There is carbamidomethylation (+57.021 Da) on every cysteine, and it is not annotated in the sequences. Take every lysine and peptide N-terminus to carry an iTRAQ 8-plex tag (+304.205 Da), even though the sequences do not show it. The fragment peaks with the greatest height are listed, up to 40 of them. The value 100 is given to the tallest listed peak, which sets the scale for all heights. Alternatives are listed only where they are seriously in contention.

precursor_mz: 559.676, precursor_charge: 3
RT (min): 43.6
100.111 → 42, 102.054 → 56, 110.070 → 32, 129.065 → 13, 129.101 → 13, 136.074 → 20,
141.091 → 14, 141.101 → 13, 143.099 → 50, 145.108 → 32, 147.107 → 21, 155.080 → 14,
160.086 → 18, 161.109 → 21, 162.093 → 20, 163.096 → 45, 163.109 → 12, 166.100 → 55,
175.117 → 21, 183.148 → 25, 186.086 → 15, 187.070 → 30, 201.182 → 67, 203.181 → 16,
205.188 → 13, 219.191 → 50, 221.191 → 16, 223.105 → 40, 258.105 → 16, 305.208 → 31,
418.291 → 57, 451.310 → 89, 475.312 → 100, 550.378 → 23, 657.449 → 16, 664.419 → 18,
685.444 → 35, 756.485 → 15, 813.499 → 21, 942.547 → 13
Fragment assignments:
| m/z | ion |
|---|---|
| 451.310 | y1 +K |
| 550.378 | y2 +V |
| 664.419 | y3 +N |
| 418.291 | b1 +L |
| 475.312 | b2 +G |
| 685.444 | b4 +PI |
| 756.485 | b5 +A |
| 813.499 | b6 +G |
| 942.547 | b7 +E |
| 657.449 | a4 |
| 258.105 | internal AGE |
| 102.054 | Imm-E |
| 305.208 | cleaved tag |
Leading candidate: LGPIAGEANVK [0.99]
Modifications: only the fixed ones | Calculated mass: 1676.0082 Da | Intensity explained: 40% | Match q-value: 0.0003 | Observed mass: 1676.006 Da | Order not fixed by the main ion series: P3-I4

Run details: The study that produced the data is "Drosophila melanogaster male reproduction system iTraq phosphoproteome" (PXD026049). Organism: Drosophila melanogaster. The sample: material: male reproductive system (testis, accessory gland, ejaculatory duct, ejaculatory bulb); extract: TiO2 phosphopeptide enrichment; mixed conditions: Wolbachia wMel-infected and uninfected males, 3 replicates each. enzyme=trypsin. Fragment spectra were generated by HCD and measured on Q Exactive HF.